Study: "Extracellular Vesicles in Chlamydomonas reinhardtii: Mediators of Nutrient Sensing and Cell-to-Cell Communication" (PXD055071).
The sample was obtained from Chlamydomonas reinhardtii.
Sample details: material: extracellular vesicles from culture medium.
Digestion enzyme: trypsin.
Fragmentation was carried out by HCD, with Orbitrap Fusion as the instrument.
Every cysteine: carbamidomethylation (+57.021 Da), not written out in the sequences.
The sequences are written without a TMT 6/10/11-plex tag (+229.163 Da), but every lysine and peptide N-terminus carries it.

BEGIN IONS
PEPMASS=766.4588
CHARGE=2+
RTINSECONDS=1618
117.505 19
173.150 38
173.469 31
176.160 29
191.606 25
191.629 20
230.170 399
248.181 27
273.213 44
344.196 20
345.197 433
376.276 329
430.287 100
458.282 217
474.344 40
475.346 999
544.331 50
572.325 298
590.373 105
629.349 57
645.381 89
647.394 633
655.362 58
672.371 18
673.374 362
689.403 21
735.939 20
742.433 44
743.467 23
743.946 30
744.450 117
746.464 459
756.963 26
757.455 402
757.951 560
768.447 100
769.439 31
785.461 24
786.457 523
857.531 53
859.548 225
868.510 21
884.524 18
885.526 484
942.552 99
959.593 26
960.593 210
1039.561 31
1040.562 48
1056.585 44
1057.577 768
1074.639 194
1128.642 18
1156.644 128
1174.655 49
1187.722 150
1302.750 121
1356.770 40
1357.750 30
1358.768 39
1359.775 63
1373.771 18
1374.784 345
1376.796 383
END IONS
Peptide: DLNTLVGDVK - high, 99%
Chemical formula: C62[13C]8H120N14[15N]2O21
Monoisotopic mass: 1530.9023 Da
Precursor error: +0.5 ppm
Explained intensity: 81%
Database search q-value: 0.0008
Precursor neutral mass: 1530.903 Da
Order taken from the database: none
Peak identities:
m/z 376.276: y1
m/z 475.346: y2
m/z 590.373: y3
m/z 647.394: y4
m/z 746.464: y5
m/z 859.548: y6
m/z 960.593: y7
m/z 1074.639: y8
m/z 1187.722: y9
m/z 345.197: b1
m/z 458.282: b2
m/z 572.325: b3
m/z 673.374: b4
m/z 786.457: b5
m/z 885.526: b6
m/z 942.552: b7
m/z 1057.577: b8
m/z 1156.644: b9
m/z 655.362: b4-H2O
m/z 768.447: b5-H2O
m/z 1039.561: b8-H2O
m/z 430.287: a2
m/z 544.331: a3
m/z 645.381: a4
m/z 857.531: a6
m/z 1128.642: a9
m/z 757.455: precursor-H2O²⁺
m/z 757.951: precursor-NH3²⁺
m/z 230.170: whole tag